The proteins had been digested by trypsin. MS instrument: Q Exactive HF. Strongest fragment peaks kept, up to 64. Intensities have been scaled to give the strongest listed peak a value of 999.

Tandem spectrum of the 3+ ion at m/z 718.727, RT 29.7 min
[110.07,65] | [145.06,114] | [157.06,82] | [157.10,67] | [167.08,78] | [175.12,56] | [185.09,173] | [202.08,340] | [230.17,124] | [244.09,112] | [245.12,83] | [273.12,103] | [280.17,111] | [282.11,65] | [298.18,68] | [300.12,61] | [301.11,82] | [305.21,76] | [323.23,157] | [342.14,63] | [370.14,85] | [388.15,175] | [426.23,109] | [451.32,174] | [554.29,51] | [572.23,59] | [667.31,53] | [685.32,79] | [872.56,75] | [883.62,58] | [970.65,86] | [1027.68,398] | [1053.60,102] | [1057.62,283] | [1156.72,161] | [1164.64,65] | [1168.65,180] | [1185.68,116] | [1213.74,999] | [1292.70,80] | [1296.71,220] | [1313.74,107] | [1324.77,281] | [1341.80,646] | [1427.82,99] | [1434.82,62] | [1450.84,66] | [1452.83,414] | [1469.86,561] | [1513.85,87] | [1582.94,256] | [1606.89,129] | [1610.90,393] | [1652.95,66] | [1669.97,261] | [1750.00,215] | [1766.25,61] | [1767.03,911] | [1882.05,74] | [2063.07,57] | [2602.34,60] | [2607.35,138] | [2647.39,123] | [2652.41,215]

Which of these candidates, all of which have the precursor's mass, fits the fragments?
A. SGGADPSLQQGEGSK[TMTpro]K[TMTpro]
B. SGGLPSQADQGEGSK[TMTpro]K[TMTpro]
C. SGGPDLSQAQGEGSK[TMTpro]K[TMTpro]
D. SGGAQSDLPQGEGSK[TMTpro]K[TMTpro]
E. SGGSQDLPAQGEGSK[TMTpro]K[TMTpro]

A
The matched b and y ions number 18 for A, 9 for B, 9 for C, 11 for D and 9 for E.

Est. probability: 0.99
Fragment ions: 145.06 -> b2, 157.10 -> internal-PS-CO, 167.08 -> internal-PS-H2O, 185.09 -> internal-PS, 202.08 -> b3, 244.09 -> internal-GAD, 245.12 -> a4, 273.12 -> b4, 280.17 -> internal-PSL-H2O, 282.11 -> internal-DPS-H2O, 298.18 -> internal-PSL, 300.12 -> internal-DPS, 301.11 -> internal-GGAD, 305.21 -> intact tag, 370.14 -> b5-H2O, 388.15 -> b5, 426.23 -> internal-PSLQ, 451.32 -> y1, 554.29 -> internal-PSLQQ, 572.23 -> b7, 667.31 -> b8-H2O, 685.32 -> b8, 883.62 -> y2, 970.65 -> y3, 1027.68 -> y4, 1156.72 -> y5, 1213.74 -> y6, 1324.77 -> y7-NH3, 1341.80 -> y7, 1452.83 -> y8-NH3, 1469.86 -> y8, 1582.94 -> y9, 1652.95 -> y10-NH3, 1669.97 -> y10, 1750.00 -> y11-NH3, 1767.03 -> y11, 1882.05 -> y12